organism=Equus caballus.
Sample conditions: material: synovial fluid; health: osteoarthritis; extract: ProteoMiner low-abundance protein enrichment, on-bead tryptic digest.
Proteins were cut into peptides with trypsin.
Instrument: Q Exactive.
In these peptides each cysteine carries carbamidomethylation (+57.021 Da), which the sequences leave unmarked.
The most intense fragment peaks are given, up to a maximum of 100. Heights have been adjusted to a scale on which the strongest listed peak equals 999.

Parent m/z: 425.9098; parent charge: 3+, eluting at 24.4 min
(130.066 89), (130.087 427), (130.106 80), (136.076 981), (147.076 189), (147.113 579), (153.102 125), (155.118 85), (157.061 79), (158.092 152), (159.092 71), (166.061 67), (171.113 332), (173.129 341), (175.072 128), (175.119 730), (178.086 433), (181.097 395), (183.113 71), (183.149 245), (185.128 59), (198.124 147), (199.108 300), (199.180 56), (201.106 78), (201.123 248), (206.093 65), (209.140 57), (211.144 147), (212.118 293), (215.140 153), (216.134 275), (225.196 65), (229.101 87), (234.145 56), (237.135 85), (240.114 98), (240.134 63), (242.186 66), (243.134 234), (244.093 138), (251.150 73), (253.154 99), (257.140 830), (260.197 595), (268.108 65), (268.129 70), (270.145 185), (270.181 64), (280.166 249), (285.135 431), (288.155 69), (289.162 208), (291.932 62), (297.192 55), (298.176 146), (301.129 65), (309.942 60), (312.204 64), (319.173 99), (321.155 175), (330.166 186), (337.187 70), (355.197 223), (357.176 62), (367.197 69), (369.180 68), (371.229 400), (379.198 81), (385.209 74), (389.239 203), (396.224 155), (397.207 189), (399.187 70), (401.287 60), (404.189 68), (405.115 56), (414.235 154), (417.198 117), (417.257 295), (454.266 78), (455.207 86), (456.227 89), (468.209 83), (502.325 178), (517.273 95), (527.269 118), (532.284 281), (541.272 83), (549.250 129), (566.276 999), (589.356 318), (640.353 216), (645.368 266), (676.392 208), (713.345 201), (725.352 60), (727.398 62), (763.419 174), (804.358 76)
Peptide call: SKPTVSSSIELK 99%
Mods: none
Formula: C55H98N14O20
Backbone bonds with an ion: 9 of 11
Order not shown by the fragments: S1-K2, P3-T4
Assignments:
  130.087 y1-NH3
  147.113 y1
  198.124 b2-H2O
  199.108 b2-NH3
  216.134 b2
  242.186 y2-H2O
  260.197 y2
  270.145 TVS-H2O internal
  280.166 PTV-H2O internal
  288.155 TVS internal
  298.176 PTV internal
  330.166 SIE internal
  371.229 y3-H2O
  385.209 PTVS internal
  389.239 y3
  396.224 b4-H2O
  397.207 b4-NH3
  414.235 b4
  417.198 SSIE internal
  502.325 y4
  589.356 y5
  676.392 y6
  763.419 y7